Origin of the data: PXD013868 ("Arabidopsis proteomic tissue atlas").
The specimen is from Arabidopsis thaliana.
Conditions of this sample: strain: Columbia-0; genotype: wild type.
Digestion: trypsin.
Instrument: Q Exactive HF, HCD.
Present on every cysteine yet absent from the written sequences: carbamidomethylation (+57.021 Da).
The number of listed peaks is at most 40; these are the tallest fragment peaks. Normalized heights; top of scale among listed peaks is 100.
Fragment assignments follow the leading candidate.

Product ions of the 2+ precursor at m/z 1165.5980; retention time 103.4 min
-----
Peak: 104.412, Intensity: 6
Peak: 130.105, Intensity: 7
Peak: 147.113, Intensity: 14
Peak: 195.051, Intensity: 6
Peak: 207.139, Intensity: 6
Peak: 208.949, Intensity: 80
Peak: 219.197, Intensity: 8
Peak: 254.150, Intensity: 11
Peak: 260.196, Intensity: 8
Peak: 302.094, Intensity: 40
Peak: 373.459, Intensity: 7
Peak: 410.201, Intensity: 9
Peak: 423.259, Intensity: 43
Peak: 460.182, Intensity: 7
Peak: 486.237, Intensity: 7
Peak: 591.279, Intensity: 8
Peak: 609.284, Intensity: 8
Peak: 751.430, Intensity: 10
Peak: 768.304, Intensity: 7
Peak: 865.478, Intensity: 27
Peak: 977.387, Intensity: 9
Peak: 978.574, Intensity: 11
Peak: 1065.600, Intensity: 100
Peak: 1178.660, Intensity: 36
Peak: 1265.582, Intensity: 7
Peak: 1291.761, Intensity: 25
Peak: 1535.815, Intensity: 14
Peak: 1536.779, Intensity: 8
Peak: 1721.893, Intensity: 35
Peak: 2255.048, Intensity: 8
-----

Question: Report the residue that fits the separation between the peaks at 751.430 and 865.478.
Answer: The spacing of 114.048 matches asparagine (N), whose residue mass is 114.043.

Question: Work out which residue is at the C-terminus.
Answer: It is lysine (K).

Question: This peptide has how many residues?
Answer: Residues: 21.

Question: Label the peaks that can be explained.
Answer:
147.113: y1 +K
260.196: y2 +I
423.259: y3 +Y
751.430: y6 +QSL
865.478: y7 +N
978.574: y8 +L
1065.600: y9 +S
1178.660: y10 +L
1291.761: y11 +L
1535.815: y13 +DE
1721.893: y15 +GE
609.284: b6
1265.582: b12
254.150: b3-H2O
591.279: b6-H2O

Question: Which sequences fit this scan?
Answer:
1. LSASSYGEDELLSLNQSLYIK | 90%

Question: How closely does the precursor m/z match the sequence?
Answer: We calculate m/z 1165.5917, so the error is +5.4 ppm.

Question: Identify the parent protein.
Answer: Glutamate NMDA receptor subunit epsilon-1, putative (DUF3598) (BFA1, F4J1U2), residues 94 to 114 (not unique: other genes encoding it, 2).

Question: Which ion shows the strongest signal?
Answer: The ion observed at m/z 1065.600 is y9. It represents the last 9 residues (SLNQSLYIK), charge 1+.

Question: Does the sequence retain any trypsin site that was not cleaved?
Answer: None.